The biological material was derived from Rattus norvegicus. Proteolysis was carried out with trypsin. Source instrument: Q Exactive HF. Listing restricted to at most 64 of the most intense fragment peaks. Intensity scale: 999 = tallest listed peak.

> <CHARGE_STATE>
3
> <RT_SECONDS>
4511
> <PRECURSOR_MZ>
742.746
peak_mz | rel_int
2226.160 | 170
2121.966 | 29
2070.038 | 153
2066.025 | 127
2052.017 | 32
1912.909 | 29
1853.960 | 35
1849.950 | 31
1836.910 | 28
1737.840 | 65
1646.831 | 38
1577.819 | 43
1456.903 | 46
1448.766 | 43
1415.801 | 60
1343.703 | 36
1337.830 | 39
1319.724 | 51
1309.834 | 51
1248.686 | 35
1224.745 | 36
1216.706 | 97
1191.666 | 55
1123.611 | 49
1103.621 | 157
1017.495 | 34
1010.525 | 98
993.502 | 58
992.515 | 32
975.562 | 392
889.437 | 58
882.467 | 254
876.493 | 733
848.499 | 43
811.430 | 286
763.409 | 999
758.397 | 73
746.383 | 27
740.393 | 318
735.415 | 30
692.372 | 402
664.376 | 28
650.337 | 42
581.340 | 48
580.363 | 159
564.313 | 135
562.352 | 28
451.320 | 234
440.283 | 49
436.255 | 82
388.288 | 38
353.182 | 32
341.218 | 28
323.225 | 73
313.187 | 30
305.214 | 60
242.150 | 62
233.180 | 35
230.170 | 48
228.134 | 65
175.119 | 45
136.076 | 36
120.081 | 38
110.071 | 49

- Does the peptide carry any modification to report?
  Yes. The peptide carries the following: a TMTpro tag on the N-terminus, carbamidomethylation on C12 and a TMTpro tag on K14.

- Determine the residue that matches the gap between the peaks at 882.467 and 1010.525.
  Taking the difference yields 128.058, in agreement with glutamine (Q), residue mass 128.059.

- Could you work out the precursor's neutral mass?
  The expression (m/z − 1.00728) × 3 evaluates to 2225.216 Da.

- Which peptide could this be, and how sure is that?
  (+304.21)-MQQALVQLQAAC(+57.02)EK(+304.21)
Chance of being right: 0.99

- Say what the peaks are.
  y1	451.32
y2	580.36
y3	740.39
y4	811.43
y5	882.47
y6	1010.53
y7	1123.61
b1	436.26
b2	564.31
b3	692.37
b4	763.41
b5	876.49
b6	975.56
b7	1103.62
b8	1216.71
b10	1415.80
y2-H2O	562.35
y6-H2O	992.52
y6-NH3	993.50
b4-NH3	746.38
a3	664.38
a4	735.42
a5	848.50
internal-VQ	228.13
internal-QL	242.15
internal-QAL	313.19
internal-LVQ	341.22
whole tag	305.21